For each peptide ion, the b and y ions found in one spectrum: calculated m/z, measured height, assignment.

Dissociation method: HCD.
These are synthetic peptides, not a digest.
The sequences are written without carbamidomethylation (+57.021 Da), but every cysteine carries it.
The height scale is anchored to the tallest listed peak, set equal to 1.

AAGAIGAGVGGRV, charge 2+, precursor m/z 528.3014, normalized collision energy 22
143.0815 | 0.05 = b2; 200.1030 | 0.08 = b3; 271.1401 | 0.47 = b4; 331.2088 | 0.05 = y3;
384.2242 | 0.48 = b5; 388.2303 | 0.24 = y4; 393.2350 | 0.08 = y9^2; 428.7536 | 0.02 = y10^2;
441.2456 | 0.09 = b6; 457.2643 | 0.14 = y11^2; 469.7620 | 0.16 = b12^2; 487.2987 | 0.07 = y5;
492.7829 | 0.04 = y12^2; 512.2827 | 0.16 = b7; 544.3202 | 0.36 = y6; 569.3042 | 0.04 = b8;
615.3573 | 0.15 = y7; 668.3726 | 0.10 = b9; 672.3787 | 1.00 = y8; 725.3940 | 0.03 = b10;
785.4628 | 0.31 = y9; 856.4999 | 0.02 = y10; 913.5214 | 0.07 = y11

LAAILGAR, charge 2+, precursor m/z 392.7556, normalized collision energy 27
175.1190 | 0.08 = y1; 185.1284 | 0.55 = b2; 256.1656 | 0.31 = b3; 265.1765 | 0.03 = y5^2;
303.1775 | 0.24 = y3; 369.2496 | 0.05 = b4; 416.2616 | 0.57 = y4; 529.3456 | 0.31 = y5;
600.3828 | 1.00 = y6; 671.4199 | 0.48 = y7

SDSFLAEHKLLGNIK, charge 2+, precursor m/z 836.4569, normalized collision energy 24
147.1128 | 0.14 = y1; 260.1969 | 0.09 = y2; 290.0983 | 0.08 = b3; 431.2613 | 0.23 = y4;
437.1667 | 0.13 = b4; 544.3453 | 0.14 = y5; 550.2507 | 0.13 = b5; 561.8351 | 0.11 = y10^2;
618.3771 | 0.17 = y11^2; 621.2878 | 0.05 = b6; 657.4294 | 0.17 = y6; 691.9114 | 0.10 = y12^2;
706.8621 | 0.21 = b13^2; 735.4274 | 1.00 = y13^2; 750.3304 | 0.12 = b7; 763.4041 | 0.46 = b14^2;
785.5244 | 0.12 = y7; 887.3893 | 0.13 = b8; 922.5833 | 0.32 = y8; 1015.4843 | 0.13 = b9;
1051.6259 | 0.23 = y9; 1122.6630 | 0.34 = y10; 1128.5684 | 0.11 = b10; 1235.7471 | 0.09 = y11;
1241.6525 | 0.18 = b11

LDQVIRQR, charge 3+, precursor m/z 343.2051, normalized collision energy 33
175.1190 | 0.57 = y1; 229.1183 | 0.13 = b2; 286.6850 | 0.05 = y4^2; 303.1775 | 0.14 = y2;
336.2192 | 1.00 = y5^2; 457.7620 | 0.14 = y7^2; 459.2786 | 0.05 = y3; 572.3627 | 0.03 = y4;
671.4311 | 0.03 = y5; 725.4304 | 0.03 = b6

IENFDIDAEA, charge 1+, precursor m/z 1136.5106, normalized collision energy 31
219.0975 | 0.02 = y2; 243.1339 | 0.65 = b2; 290.1347 | 0.02 = y3; 357.1768 | 1.00 = b3;
405.1616 | 0.02 = y4; 504.2453 | 0.23 = b4; 518.2457 | 0.03 = y5; 619.2722 | 0.98 = b5;
732.3563 | 0.14 = b6; 847.3832 | 0.11 = b7; 918.4203 | 0.06 = b8; 1047.4629 | 0.02 = b9

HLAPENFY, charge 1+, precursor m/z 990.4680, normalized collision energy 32
251.1503 | 1.00 = b2; 322.1874 | 0.63 = b3; 329.1496 | 0.11 = y2; 443.1925 | 0.13 = y3;
548.2827 | 0.11 = b5; 662.3256 | 0.11 = b6; 669.2878 | 0.87 = y5; 740.3250 | 0.38 = y6;
809.3940 | 0.10 = b7

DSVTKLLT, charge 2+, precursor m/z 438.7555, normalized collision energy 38
120.0655 | 1.00 = y1; 203.0663 | 0.66 = b2; 233.1496 | 0.13 = y2; 302.1347 | 0.11 = b3;
346.2336 | 0.05 = y3; 403.1823 | 0.32 = b4; 474.3286 | 0.25 = y4; 531.2773 | 0.08 = b5;
575.3763 | 0.53 = y5; 644.3614 | 0.35 = b6; 674.4447 | 0.05 = y6; 757.4454 | 0.03 = b7

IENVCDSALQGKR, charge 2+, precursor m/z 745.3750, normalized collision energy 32
175.1190 | 0.12 = y1; 243.1339 | 0.31 = b2; 303.2139 | 0.02 = y2; 357.1768 | 0.47 = b3;
360.2354 | 0.15 = y3; 456.2453 | 0.09 = b4; 488.2939 | 0.12 = y4; 517.7560 | 0.12 = y9^2;
567.2902 | 0.12 = y10^2; 601.3780 | 0.11 = y5; 624.3117 | 0.30 = y11^2; 672.4152 | 0.10 = y6;
688.8330 | 0.18 = y12^2; 731.3029 | 0.02 = b6; 759.4471 | 0.32 = y7; 874.4741 | 0.34 = y8;
889.3720 | 0.03 = b8; 1034.5048 | 1.00 = y9; 1133.5731 | 0.19 = y10; 1247.6161 | 0.23 = y11;
1376.6587 | 0.02 = y12

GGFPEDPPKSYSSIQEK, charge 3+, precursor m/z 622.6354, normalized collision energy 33
147.1128 | 0.10 = y1; 262.1186 | 0.04 = b3; 276.1554 | 0.07 = y2; 404.2140 | 0.05 = y3;
517.2980 | 0.03 = y4; 535.2798 | 0.04 = y9^2; 583.8062 | 0.11 = y10^2; 604.3301 | 0.06 = y5;
632.3326 | 1.00 = y11^2; 689.8461 | 0.06 = y12^2; 691.3621 | 0.14 = y6; 754.3674 | 0.05 = y13^2;
802.8937 | 0.27 = y14^2; 854.4254 | 0.07 = y7; 941.4575 | 0.16 = y8; 1069.5524 | 0.05 = y9;
1166.6052 | 0.09 = y10; 1263.6580 | 0.10 = y11

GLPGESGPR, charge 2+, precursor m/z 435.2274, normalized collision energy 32
171.1128 | 0.04 = b2; 175.1190 | 0.01 = y1; 329.1932 | 0.04 = y3; 350.1747 | 1.00 = y7^2;
416.2252 | 0.16 = y4; 545.2678 | 0.13 = y5; 602.2892 | 0.56 = y6; 699.3420 | 0.36 = y7